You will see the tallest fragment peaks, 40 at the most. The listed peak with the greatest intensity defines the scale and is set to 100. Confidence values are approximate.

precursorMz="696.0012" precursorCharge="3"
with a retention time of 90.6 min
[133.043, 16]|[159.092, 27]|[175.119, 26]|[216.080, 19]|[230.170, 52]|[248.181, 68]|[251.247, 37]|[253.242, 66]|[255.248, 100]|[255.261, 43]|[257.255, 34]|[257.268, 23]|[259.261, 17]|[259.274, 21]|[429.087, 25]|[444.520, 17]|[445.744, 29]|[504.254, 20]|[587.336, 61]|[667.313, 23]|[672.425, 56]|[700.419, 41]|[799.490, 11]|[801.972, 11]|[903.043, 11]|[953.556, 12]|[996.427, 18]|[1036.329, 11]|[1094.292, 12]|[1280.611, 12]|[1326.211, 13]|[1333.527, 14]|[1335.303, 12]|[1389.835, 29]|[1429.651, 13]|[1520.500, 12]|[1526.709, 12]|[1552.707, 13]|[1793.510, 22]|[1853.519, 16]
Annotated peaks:
m/z 175.119: y1 +R
m/z 504.254: y5
m/z 667.313: y6 +Y
m/z 996.427: y9 +DDV
m/z 587.336: b4
m/z 700.419: b5 +I
m/z 799.490: b6 +V
m/z 672.425: a5
m/z 133.043: Imm-C(cam)
m/z 230.170: intact tag
Potential peptides: {"K[TMT6plex]GDGIVC[Carbamidomethyl]MDDVYGGTNR": 0.85}
Calculated mass: 2084.9822 Da
Precursor error: -0.2 ppm
Matched intensity: 30%
Bond coverage: 7 of 16
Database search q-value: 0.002
From protein: Cystathionine gamma-lyase (A0A3Q2CUV2)
Species: Cyprinodon variegatus
Neutral mass: 2084.982 Da

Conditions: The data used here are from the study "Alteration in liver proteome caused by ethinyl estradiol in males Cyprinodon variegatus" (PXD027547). Material from Cyprinodon variegatus was analysed. Sample details: run type: fraction series; material: liver; sex: male; TMT mix: 5 ethinyl estradiol 100 ng/L pools and 5 solvent control (DMSO) pools; time: 7 days exposure. Protein digestion was performed with trypsin. Instrument for these spectra: LTQ Orbitrap Elite.